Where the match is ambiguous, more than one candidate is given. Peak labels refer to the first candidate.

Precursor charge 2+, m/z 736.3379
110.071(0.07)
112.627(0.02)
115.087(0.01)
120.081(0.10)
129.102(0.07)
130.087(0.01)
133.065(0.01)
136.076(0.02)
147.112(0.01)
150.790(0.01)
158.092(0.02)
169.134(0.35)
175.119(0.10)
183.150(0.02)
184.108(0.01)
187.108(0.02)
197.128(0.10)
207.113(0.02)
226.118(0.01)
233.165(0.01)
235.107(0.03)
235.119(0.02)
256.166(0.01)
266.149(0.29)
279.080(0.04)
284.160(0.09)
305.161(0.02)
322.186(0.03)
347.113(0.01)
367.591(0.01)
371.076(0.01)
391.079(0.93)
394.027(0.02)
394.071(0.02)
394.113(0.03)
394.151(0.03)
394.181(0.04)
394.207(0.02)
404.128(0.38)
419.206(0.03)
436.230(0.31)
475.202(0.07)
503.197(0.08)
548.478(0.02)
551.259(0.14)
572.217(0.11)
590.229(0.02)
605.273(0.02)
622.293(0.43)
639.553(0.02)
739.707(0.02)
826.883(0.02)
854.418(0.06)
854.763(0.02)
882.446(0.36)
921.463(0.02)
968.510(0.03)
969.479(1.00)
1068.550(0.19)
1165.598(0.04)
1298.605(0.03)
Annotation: {"175.119": "y1 +R", "322.186": "y2 +F", "436.230": "y3 +N", "551.259": "y4 +D", "622.293": "y5 +A", "882.446": "y7 +FL", "969.479": "y8 +S", "1068.550": "y9 +V", "1165.598": "y10 +P", "404.128": "b3 +C(pyrocam)YP", "503.197": "b4 +V", "590.229": "b5 +S", "158.092": "y1-NH3", "305.161": "y2-NH3", "419.206": "y3-NH3", "605.273": "y5-NH3", "572.217": "b5-H2O", "279.080": "a2", "475.202": "a4", "169.134": "int(PV-CO)", "187.108": "int(VS)", "197.128": "int(PV)", "207.113": "int(SF-CO)", "235.107": "int(SF)", "266.149": "int(PVS-H2O)", "284.160": "int(PVS)", "120.081": "F immonium", "136.076": "Y immonium"}
Best match: C(pyrocam)YPVSFLADNFR (75%)
Neutral mass: 1470.661 Da

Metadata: The analysed material came from Schistosoma mansoni. Recorded for this sample: material: esophageal fragment; time: adult, 45 days after mouse infection. The enzyme used for digestion was trypsin.